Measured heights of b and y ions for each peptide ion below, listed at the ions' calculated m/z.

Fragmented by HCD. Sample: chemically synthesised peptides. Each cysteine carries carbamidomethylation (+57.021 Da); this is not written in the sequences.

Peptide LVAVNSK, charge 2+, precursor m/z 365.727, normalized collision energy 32
147.113	284	y1
213.160	148	b2
234.145	193	y2
348.188	284	y3
447.256	79	y4
518.293	409	y5
617.362	999	y6

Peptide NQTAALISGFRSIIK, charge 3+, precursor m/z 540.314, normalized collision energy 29
147.113	100	y1
243.109	270	b2
260.197	50	y2
344.156	40	b3
410.756	20	y7²⁺
454.272	150	y8²⁺
510.814	210	y9²⁺
567.356	230	y10²⁺
599.315	20	b6
602.874	380	y11²⁺
638.393	549	y12²⁺
688.917	999	y13²⁺
752.946	40	y14²⁺
820.504	60	y7
907.536	200	y8
1020.620	90	y9
1133.704	20	y10
1204.741	20	y11

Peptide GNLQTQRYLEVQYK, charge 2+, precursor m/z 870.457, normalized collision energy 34
147.113	440	y1
172.072	420	b2
285.156	240	b3
310.176	909	y2
438.235	160	y3
481.246	80	b8²⁺
537.303	170	y4
537.788	70	b9²⁺
602.309	140	b10²⁺
666.346	80	y5
798.422	170	b7
961.485	120	b8
1074.569	170	b9
1098.594	60	y8
1203.612	999	b10
1302.680	410	b11
1327.700	100	y10
1430.739	340	b12

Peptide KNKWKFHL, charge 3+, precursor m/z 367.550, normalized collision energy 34
132.102	555	y1
243.145	381	b2
269.161	999	y2
365.705	32	y5²⁺
371.240	48	b3
416.229	428	y3
429.753	143	y6²⁺
485.275	63	b7²⁺
486.774	222	y7²⁺
544.324	222	y4
557.319	48	b4
730.404	238	y5

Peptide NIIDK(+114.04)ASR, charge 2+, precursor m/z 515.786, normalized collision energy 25
175.119	20	y1
228.134	450	b2
262.151	60	y2
333.188	70	y3
341.218	90	b3
402.222	190	y6²⁺
456.245	10	b4
458.764	130	y7²⁺
575.326	90	y4
690.353	400	y5
698.383	10	b5
769.420	10	b6
803.437	999	y6

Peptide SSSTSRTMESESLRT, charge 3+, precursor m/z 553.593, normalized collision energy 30
120.066	30	y1
175.071	180	b2
276.167	20	y2
346.682	10	y6²⁺
389.251	30	y3
476.283	160	y4
605.325	80	y5
648.814	190	y11²⁺
692.357	190	y6
699.338	300	y12²⁺
707.332	30	b7
742.854	999	y13²⁺
786.370	140	y14²⁺
821.400	70	y7
838.372	20	b8
967.415	20	b9

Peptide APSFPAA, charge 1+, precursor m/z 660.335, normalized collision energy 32
161.092	30	y2
169.097	410	b2
256.129	310	b3
258.145	999	y3
403.198	260	b4
405.213	170	y4
500.250	50	b5
571.287	30	b6
589.298	50	y6

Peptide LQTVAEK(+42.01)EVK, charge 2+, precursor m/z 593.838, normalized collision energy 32
147.113	80	y1
242.150	549	b2
246.181	70	y2
343.198	130	b3
373.208	10	y6²⁺
375.224	80	y3
422.742	10	y7²⁺
545.329	160	y4
674.372	180	y5
745.409	599	y6
844.477	290	y7
945.525	999	y8
1073.584	20	y9

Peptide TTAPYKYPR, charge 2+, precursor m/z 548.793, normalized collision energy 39
175.119	110	y1
203.103	170	b2
272.172	230	y2
282.169	20	y4²⁺
363.700	60	y5²⁺
412.227	390	y6²⁺
435.235	290	y3
447.745	70	y7²⁺
563.330	549	y4
726.393	619	y5
823.446	999	y6
894.483	310	y7
995.531	40	y8

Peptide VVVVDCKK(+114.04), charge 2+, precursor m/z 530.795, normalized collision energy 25
199.144	819	b2
261.156	30	y1
298.213	290	b3
382.192	20	y5²⁺
389.251	20	y2
397.281	50	b4
431.726	370	y6²⁺
481.260	60	y7²⁺
512.308	20	b5
549.281	130	y3
664.308	450	y4
763.377	589	y5
862.445	999	y6
961.514	50	y7